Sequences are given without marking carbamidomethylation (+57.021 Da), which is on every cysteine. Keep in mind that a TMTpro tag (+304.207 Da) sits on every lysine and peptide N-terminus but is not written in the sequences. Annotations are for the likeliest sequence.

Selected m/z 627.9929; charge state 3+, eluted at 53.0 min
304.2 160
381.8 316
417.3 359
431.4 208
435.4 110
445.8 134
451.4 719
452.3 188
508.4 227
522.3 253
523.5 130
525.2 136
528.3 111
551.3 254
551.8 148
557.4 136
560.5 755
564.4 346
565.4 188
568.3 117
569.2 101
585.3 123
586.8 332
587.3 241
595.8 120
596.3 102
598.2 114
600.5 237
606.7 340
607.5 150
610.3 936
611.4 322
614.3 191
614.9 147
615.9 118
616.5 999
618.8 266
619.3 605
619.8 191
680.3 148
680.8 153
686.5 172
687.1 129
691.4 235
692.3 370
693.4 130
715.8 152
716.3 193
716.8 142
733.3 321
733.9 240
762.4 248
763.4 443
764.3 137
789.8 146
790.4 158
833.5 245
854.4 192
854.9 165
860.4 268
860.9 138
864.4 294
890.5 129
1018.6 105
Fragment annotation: 304.2 (y2); 417.3 (y3); 445.8 (b7^2); 525.2 (y9^2); 560.5 (b9^2); 564.4 (y4); 595.8 (b10^2); 691.4 (b4); 692.3 (y5); 693.4 (y5+i); 733.3 (b12^2); 762.4 (b5); 763.4 (y6); 764.3 (y6+i); 789.8 (b13^2); 833.5 (b6); 854.4 (b14^2); 864.4 (y7); 890.5 (b7); 1018.6 (b8)
Candidate peptides:
1. GLSEAAGQTAQM[+15.9949]LER - 0.99
Molecular formula: C71[13C]7H133N21[15N]2O28S
Share of listed intensity explained: 32%
Bonds covered: 11 of 14
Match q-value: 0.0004
Source protein: Chromosome-associated kinesin KIF4A (KIF4A, O95239)
Residues: 405-419
Protein's organism: Homo sapiens

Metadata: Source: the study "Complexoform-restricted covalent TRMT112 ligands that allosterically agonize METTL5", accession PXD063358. This one is from Homo sapiens. Ramos cells treated with competitors (50 µM, 3 h) then alkyne probes (10 µM, 1 h); lysate click-conjugated to biotin-azide, streptavidin-enriched, on-bead trypsin digest, TMT labelled, fractionated; C18 nanoLC, Orbitrap MS3-based TMT quantification. Experimental condition: strain: Ramos; material: cells; extract: streptavidin enrichment of probe-labelled proteins (protein-directed ABPP); method: TMT multiplex, MS3, Orbitrap; multiplexed conditions: DMSO or competitors FWG-1A, FWG-1B, FWG-2A, FWG-2B (50 µM, 3 h) followed by alkyne probes FWG-3A, FWG-3B, FWG-4A, FWG-4B (10 µM, 1 h); fraction: 05. Enzyme used for proteolysis: trypsin. The method of fragmentation was CID. Fragments were measured at unit resolution, so match them within 0.5 m/z.